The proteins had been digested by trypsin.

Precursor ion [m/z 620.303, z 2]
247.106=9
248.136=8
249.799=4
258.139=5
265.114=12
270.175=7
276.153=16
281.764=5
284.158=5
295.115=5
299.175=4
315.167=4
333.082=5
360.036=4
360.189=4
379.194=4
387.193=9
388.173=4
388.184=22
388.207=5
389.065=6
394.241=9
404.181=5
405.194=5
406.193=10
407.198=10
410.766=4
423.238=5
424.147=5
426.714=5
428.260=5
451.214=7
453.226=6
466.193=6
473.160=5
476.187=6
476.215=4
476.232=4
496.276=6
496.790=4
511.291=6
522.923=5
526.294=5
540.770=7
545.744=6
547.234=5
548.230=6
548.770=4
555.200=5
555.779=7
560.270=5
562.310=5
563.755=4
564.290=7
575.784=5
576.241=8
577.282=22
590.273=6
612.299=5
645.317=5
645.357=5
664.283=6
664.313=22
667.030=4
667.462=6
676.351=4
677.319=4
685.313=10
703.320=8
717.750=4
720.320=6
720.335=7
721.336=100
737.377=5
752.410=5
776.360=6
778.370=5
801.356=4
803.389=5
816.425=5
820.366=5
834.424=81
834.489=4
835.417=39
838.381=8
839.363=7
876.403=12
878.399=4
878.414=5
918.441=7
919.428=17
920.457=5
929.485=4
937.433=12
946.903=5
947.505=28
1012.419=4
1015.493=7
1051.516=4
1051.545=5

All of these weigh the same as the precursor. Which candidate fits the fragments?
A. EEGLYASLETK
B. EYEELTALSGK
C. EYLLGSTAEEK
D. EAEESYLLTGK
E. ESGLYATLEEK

The answer is C.

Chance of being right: 99%
Fragment ions: 265.114 [a2]; 276.153 [y2]; 387.193 [y3-H2O]; 388.173 [y3-NH3]; 388.184 [b3-H2O]; 405.194 [y3]; 406.193 [b3]; 476.232 [y4]; 555.779 [y10^2]; 577.282 [y5]; 645.317 [b6-H2O]; 664.313 [y6]; 703.320 [y7-H2O]; 721.336 [y7]; 816.425 [y8-H2O]; 834.424 [y8]; 835.417 [b8]; 929.485 [y9-H2O]; 947.505 [y9]